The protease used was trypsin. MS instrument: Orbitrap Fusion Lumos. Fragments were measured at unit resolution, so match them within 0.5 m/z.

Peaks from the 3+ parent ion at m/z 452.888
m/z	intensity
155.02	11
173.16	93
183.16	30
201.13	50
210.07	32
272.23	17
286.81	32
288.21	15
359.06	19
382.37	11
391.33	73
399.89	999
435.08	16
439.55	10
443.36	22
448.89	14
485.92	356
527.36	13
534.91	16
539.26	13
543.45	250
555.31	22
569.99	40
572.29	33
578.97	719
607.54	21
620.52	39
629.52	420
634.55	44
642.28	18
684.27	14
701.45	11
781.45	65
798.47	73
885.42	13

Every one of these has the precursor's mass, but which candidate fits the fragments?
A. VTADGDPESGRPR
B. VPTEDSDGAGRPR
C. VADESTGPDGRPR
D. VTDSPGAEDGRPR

Choice A (VTADGDPESGRPR). b and y ions with a match: 11 for A, 3 for B, 3 for C and 5 for D.

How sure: confident
Fragment assignments:
572.29 → y5
286.81 → y5 2+
701.45 → y6
798.47 → y7
399.89 → y7 2+
485.92 → y9 2+
578.97 → y11 2+
629.52 → y12 2+
201.13 → b2
555.31 → y5-NH3
781.45 → y7-NH3
569.99 → y11-H2O 2+
620.52 → y12-H2O 2+
183.16 → b2-H2O
173.16 → a2
543.45 → y10 2+ or b11 2+